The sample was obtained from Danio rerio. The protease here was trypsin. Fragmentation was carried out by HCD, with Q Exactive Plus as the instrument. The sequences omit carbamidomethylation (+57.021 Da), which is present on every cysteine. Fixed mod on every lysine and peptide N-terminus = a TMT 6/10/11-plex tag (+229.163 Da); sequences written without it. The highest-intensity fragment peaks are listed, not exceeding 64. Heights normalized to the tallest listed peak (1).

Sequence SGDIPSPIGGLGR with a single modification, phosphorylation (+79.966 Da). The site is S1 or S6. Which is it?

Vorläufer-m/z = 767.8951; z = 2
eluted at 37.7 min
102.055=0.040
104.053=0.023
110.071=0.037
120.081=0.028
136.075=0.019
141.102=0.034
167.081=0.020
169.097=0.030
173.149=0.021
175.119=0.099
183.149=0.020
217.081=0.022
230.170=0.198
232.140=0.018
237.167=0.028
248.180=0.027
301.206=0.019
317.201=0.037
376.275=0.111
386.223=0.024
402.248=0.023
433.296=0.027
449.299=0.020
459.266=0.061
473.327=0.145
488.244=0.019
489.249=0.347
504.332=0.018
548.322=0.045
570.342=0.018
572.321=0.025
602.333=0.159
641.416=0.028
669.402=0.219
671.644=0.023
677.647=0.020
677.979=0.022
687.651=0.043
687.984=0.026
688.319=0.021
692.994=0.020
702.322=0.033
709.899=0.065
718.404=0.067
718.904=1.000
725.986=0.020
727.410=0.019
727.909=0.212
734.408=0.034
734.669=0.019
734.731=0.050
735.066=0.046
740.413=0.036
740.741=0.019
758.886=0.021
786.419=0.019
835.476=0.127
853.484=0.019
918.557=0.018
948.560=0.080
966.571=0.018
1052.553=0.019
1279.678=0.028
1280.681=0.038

A modification at S6 accounts for b1 at 317.201, b3 at 489.249 and b4 at 602.333, whereas one at S1 does not. The residue carrying it is S6: SGDIPS[Phospho]PIGGLGR.

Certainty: 99%
Matched peaks:
ion	m/z
y1	175.119
cleaved tag	230.170
y2	232.140
b1	317.201
y4	402.248
y5	459.266
b3	489.249
b4	602.333
y7	669.402
precursor-H3PO4++	718.904
precursor-H2O++	758.886
y9-H3PO4	835.476
y10-H3PO4	948.560